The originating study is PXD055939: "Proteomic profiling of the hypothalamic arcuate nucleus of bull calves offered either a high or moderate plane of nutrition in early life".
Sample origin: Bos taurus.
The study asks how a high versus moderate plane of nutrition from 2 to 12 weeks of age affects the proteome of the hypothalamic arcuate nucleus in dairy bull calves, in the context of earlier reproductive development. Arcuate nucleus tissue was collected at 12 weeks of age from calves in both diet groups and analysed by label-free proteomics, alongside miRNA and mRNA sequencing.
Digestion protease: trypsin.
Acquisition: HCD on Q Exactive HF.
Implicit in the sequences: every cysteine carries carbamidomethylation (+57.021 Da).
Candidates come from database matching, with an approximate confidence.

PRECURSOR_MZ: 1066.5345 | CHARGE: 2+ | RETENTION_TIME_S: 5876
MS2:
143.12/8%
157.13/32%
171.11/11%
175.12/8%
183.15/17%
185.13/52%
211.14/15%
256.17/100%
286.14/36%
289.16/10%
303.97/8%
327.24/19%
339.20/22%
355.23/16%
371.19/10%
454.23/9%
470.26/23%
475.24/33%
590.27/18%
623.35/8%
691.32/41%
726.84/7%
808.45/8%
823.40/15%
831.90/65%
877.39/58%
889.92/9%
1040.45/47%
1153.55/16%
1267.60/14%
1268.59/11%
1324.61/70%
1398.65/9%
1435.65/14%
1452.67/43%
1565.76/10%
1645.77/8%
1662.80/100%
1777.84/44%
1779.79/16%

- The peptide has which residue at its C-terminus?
  It is arginine (R).

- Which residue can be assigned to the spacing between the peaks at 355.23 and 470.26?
  The spacing comes out at 115.03. That corresponds to aspartate (D), residue mass 115.03.

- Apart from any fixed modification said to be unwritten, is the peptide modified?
  None to report.

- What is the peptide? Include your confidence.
  AIAVDPIQGNLYWTDWNR
Confidence: high, 99%

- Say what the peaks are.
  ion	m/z
internal AV-CO	143.12
a2	157.13
internal AV	171.11
y1	175.12
internal PI-CO	183.15
b2	185.13
internal PI	211.14
b3	256.17
internal AVD	286.14
y2	289.16
a4	327.24
internal PIQ	339.20
b4	355.23
internal DPIQ	454.23
b5	470.26
y3	475.24
y4	590.27
internal PIQGNL	623.35
y5	691.32
y11 2+	726.84
b8	808.45
y13-NH3 2+	823.40
y13 2+	831.90
y6	877.39
y7	1040.45
y8	1153.55
y10	1324.61
y11-NH3	1435.65
y11	1452.67
y12	1565.76
y13-NH3	1645.77
y13	1662.80
y14	1777.84

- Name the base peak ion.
  The peak at m/z 256.17 is the ion b3, which here means the first 3 residues (AIA), charge 1+.

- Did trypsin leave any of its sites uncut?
  The peptide contains none.